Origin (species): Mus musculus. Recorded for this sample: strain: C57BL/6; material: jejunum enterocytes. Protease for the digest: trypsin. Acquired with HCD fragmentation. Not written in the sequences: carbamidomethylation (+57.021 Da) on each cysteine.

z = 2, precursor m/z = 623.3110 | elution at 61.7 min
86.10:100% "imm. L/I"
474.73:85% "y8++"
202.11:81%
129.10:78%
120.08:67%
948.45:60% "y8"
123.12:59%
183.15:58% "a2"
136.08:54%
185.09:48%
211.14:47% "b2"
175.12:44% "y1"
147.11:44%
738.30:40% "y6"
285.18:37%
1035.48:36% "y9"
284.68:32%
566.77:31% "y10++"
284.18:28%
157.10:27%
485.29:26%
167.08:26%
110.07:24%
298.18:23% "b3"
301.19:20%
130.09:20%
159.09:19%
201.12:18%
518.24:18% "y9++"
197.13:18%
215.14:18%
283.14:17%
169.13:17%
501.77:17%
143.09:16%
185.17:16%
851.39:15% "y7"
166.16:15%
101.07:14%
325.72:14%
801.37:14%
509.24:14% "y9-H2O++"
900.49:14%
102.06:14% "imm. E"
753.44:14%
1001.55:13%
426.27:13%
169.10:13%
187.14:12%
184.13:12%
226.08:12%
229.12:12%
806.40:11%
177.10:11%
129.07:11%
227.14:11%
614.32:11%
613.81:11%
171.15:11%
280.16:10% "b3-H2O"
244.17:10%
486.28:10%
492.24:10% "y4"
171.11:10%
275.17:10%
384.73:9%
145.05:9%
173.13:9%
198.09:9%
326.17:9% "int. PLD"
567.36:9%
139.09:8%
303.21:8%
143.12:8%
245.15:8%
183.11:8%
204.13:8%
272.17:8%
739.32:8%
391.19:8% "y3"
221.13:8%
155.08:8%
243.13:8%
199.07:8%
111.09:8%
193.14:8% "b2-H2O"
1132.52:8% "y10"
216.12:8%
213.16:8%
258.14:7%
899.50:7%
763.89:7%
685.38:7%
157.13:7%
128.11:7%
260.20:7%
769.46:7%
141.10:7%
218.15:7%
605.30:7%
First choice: LPSPLDMTSER
Estimated confidence: very high, 99%
Next best: none
Molecular formula: C52H88N14O19S; Error: +0.3 ppm; Bonds covered: 8 of 10; Source protein: Elongation factor-like GTPase 1 (Efl1, Q8C0D5); Order taken from the database: D6-M7, S9-E10